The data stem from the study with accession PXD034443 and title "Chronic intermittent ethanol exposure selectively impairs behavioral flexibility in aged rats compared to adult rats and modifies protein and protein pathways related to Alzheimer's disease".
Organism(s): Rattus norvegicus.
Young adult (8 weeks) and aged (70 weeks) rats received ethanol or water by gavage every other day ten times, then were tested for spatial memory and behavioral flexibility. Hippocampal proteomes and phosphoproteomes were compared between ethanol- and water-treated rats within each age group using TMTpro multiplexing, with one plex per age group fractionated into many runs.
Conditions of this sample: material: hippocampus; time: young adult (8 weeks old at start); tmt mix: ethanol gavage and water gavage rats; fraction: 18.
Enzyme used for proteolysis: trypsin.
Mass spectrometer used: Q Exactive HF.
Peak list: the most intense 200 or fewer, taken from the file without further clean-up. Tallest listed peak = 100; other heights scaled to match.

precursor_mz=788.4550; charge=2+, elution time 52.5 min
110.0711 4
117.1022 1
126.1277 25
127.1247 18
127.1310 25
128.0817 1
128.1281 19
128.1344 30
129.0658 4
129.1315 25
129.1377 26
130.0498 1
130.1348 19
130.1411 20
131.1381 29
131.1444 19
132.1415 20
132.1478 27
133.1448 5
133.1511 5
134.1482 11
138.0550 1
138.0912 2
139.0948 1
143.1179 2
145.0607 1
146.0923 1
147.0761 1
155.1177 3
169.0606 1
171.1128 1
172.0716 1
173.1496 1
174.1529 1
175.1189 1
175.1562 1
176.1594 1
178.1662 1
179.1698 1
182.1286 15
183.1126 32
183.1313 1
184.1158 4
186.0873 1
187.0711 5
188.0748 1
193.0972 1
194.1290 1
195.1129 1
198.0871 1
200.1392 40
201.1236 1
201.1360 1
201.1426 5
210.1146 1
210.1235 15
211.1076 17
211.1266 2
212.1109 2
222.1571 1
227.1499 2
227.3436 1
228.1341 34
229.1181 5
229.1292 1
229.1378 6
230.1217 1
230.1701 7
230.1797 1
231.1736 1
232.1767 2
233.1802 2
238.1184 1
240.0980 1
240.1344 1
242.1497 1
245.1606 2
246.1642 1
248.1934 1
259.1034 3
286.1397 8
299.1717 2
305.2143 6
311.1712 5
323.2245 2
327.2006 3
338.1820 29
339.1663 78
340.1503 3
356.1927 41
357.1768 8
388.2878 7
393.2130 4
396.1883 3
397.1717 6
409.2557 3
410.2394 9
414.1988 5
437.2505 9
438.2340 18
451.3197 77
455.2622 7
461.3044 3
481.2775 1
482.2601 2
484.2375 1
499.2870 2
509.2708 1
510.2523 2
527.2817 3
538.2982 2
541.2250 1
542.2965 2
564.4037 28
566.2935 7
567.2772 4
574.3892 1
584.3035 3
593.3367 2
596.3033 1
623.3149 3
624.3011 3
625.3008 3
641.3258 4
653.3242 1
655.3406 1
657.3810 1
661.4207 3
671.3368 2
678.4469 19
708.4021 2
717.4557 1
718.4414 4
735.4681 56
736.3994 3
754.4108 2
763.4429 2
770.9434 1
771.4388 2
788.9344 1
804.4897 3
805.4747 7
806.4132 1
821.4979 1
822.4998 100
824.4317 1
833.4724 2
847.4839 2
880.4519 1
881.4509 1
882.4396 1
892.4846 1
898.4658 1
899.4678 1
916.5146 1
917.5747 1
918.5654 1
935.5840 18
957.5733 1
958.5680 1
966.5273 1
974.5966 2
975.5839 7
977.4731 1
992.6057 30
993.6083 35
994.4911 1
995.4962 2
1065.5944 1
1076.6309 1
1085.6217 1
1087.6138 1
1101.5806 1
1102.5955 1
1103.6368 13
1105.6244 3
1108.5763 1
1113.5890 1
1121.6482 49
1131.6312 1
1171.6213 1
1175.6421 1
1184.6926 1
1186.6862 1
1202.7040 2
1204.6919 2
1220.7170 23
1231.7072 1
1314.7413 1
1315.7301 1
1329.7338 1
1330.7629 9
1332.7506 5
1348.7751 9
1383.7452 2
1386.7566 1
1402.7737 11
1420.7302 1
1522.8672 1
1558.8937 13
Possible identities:
* QVQVEGLSGNIK(+304.21) (0.99)
Modifications: a TMTpro tag on K12
Formula: C62[13C]7H119N17[15N]2O22
Error: +0.1 ppm
Share of listed intensity explained: 85%
Taxon: Rattus norvegicus
Neutral mass: 1574.895 Da
Residues whose order the peaks leave open: Q1-V2
Fragment annotation:
451.3197	y1 +K(+304.21)
564.4037	y2 +I
678.4469	y3 +N
735.4681	y4 +G
822.4998	y5 +S
935.5840	y6 +L
992.6057	y7 +G
1121.6482	y8 +E
1220.7170	y9 +V
1348.7751	y10 +Q
228.1341	b2 +QV
356.1927	b3 +Q
455.2622	b4 +V
584.3035	b5 +E
641.3258	b6 +G
754.4108	b7 +L
898.4658	b9 +SG
661.4207	y3-NH3
717.4557	y4-H2O
718.4414	y4-NH3
804.4897	y5-H2O
805.4747	y5-NH3
917.5747	y6-H2O
918.5654	y6-NH3
974.5966	y7-H2O
975.5839	y7-NH3
1103.6368	y8-H2O
1202.7040	y9-H2O
1330.7629	y10-H2O
210.1235	b2-H2O
211.1076	b2-NH3
338.1820	b3-H2O
339.1663	b3-NH3
437.2505	b4-H2O
438.2340	b4-NH3
566.2935	b5-H2O
567.2772	b5-NH3
623.3149	b6-H2O
624.3011	b6-NH3
736.3994	b7-H2O
880.4519	b9-H2O
994.4911	b10-H2O
200.1392	a2
143.1179	internal GL-CO
145.0607	internal SG
169.0606	internal EG-H2O
171.1128	internal GL
172.0716	internal GN
183.1126	internal LS-H2O
187.0711	internal EG
201.1236	internal LS
229.1181	internal VE
259.1034	internal SGN
286.1397	internal VEG
327.2006	internal VQV
357.1768	internal QVE
414.1988	internal QVEG
305.2143	intact tag
126.1277	reporter
127.1247	reporter
127.1310	reporter
128.1281	reporter
128.1344	reporter
129.1315	reporter
129.1377	reporter
130.1348	reporter
130.1411	reporter
131.1381	reporter
131.1444	reporter
132.1415	reporter
132.1478	reporter
133.1448	reporter
133.1511	reporter
134.1482	reporter
184.1158	internal LS-H2O iso1
188.0748	internal EG iso1
201.1426	a2 iso1
211.1266	b2-H2O iso1
212.1109	b2-NH3 iso1
229.1378	b2 iso1
230.1217	internal VE iso1
899.4678	b9 iso1
993.6083	y7 iso1